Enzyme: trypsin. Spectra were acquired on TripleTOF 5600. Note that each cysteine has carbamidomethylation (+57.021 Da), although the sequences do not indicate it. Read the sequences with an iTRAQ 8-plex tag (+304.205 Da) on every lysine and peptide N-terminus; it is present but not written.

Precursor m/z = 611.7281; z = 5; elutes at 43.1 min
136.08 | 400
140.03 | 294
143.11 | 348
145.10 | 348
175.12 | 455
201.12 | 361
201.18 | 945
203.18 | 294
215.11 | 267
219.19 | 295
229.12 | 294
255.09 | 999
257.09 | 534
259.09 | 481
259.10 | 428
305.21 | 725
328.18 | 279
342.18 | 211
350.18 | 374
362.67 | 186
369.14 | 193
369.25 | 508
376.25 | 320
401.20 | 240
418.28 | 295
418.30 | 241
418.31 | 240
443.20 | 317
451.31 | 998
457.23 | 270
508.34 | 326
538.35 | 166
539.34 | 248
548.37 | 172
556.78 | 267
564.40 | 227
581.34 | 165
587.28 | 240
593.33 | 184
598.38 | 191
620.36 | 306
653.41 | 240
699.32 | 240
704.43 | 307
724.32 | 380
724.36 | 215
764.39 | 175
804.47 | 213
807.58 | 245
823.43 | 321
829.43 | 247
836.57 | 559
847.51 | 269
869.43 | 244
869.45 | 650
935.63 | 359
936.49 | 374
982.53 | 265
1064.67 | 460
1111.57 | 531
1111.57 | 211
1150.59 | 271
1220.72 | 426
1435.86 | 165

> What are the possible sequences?
KVVELQEELDIDVLVHGEPER
Certainty: 99%

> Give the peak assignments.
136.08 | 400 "none"
140.03 | 294 "none"
143.11 | 348 "none"
145.10 | 348 "none"
175.12 | 455 "y1"
201.12 | 361 "none"
201.18 | 945 "none"
203.18 | 294 "none"
215.11 | 267 "none"
219.19 | 295 "none"
229.12 | 294 "none"
255.09 | 999 "none"
257.09 | 534 "none"
259.09 | 481 "none"
259.10 | 428 "none"
305.21 | 725 "intact tag"
328.18 | 279 "internal VVE"
342.18 | 211 "none"
350.18 | 374 "none"
362.67 | 186 "y6++"
369.14 | 193 "none"
369.25 | 508 "b1++"
376.25 | 320 "none"
401.20 | 240 "y3"
418.28 | 295 "none"
418.30 | 241 "none"
418.31 | 240 "none"
443.20 | 317 "internal DIDV"
451.31 | 998 "none"
457.23 | 270 "none"
508.34 | 326 "none"
538.35 | 166 "none"
539.34 | 248 "none"
548.37 | 172 "none"
556.78 | 267 "none"
564.40 | 227 "none"
581.34 | 165 "none"
587.28 | 240 "y5"
593.33 | 184 "none"
598.38 | 191 "none"
620.36 | 306 "none"
653.41 | 240 "b6++"
699.32 | 240 "none"
704.43 | 307 "none"
724.32 | 380 "y6"
724.36 | 215 "none"
764.39 | 175 "none"
804.47 | 213 "none"
807.58 | 245 "none"
823.43 | 321 "none"
829.43 | 247 "none"
836.57 | 559 "b2"
847.51 | 269 "none"
869.43 | 244 "none"
869.45 | 650 "none"
935.63 | 359 "b3"
936.49 | 374 "y8"
982.53 | 265 "none"
1064.67 | 460 "b4"
1111.57 | 531 "none"
1111.57 | 211 "none"
1150.59 | 271 "y10"
1220.72 | 426 "none"
1435.86 | 165 "none"

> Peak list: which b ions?
b1, b2, b3, b4 and b6.